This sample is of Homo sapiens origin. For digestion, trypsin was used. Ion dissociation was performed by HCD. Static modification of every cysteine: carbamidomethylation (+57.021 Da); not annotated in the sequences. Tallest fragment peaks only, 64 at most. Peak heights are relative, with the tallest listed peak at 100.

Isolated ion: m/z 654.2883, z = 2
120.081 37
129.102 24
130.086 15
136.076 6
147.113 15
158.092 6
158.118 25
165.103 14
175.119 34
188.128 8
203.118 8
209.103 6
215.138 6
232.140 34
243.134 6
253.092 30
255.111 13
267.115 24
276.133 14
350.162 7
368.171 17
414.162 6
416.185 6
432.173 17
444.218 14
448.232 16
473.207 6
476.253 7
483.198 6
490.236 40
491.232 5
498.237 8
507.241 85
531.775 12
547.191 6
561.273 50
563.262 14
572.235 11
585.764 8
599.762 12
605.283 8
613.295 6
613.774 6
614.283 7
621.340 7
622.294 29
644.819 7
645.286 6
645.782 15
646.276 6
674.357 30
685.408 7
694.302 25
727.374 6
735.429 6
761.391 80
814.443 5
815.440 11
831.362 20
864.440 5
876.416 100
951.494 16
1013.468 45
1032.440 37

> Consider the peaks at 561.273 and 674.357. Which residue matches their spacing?
The spacing of 113.084 matches leucine or isoleucine (L/I), whose residue mass is 113.084.

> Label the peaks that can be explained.
y1 175.12
y2 232.14
y6 490.24
y7 561.27
y8 674.36
y9 761.39
y10 876.42
y11 1013.47
y11^2+ 507.24
b3 432.17
b4 547.19
y1-17 158.09
y5-17 416.19
y6-17 473.21
y11-18^2+ 498.24
b3-64 368.17
b3-18 414.16
b4-64 483.20
a2 267.12
precursor-64^2+ 622.29
precursor-18^2+ 645.29
precursor-17^2+ 645.78
int. HD 253.09
Imm-F 120.08

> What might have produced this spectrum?
M(ox)FHDSLAGGSGGR - 0.99

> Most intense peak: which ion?
The signal at m/z 876.416 corresponds to y10, namely the last 10 residues (DSLAGGSGGR), charge 1+.

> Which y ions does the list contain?
y1, y2, y6, y7, y8, y9, y10 and y11.

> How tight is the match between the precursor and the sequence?
theoretical_mz=654.2935; error=-7.9 ppm.

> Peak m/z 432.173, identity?
m/z 432.173, ion b3, the first 3 residues (MFH), charge 1+.